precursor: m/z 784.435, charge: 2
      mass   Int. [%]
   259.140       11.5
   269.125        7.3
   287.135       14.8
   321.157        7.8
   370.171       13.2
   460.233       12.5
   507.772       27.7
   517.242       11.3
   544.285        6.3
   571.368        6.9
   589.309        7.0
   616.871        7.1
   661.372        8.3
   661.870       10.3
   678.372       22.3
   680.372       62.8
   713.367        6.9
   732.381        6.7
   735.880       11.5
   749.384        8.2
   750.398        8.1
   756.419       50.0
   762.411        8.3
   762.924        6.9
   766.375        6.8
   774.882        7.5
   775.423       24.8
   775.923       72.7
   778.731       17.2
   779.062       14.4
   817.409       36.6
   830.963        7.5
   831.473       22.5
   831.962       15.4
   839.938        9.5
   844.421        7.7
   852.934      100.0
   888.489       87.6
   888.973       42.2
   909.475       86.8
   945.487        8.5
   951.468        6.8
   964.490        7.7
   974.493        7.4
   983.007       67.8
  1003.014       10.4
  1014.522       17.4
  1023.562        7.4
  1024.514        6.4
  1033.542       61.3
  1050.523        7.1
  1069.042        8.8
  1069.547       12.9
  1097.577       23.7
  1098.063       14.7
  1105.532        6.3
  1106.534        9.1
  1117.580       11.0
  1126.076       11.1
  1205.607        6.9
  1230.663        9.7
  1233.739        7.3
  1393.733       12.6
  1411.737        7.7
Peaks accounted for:
m/z 888.489: b8
m/z 775.923: precursor-NH3(2+)
m/z 680.372: y6
m/z 756.419: b7-NH3
m/z 775.423: precursor-H2O(2+)
m/z 1393.733: b13
m/z 1117.580: b11
m/z 1230.663: b12
m/z 321.157: y2-NH3
m/z 1411.737: y13
m/z 544.285: b5-NH3
Shortlist:
1) RLGFSLVDTGAIYR (very likely)
PTMs: none
Chemical formula: C71H114N20O20
Calculated monoisotopic mass: 1566.8518 Da
Backbone bonds with an ion: 5 of 13
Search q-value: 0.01
Taxon: Myxococcus xanthus
Measured neutral mass: 1566.855 Da
Residues the ladder does not order: L2-D8, T9-A11

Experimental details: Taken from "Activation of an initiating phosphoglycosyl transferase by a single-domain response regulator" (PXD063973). The sample derives from Myxococcus xanthus DK 1622. Conditions of this sample: strain: DK1622 background; material: cells. Enzymatic digestion was performed using trypsin. Instrument: Orbitrap Exploris 480, HCD.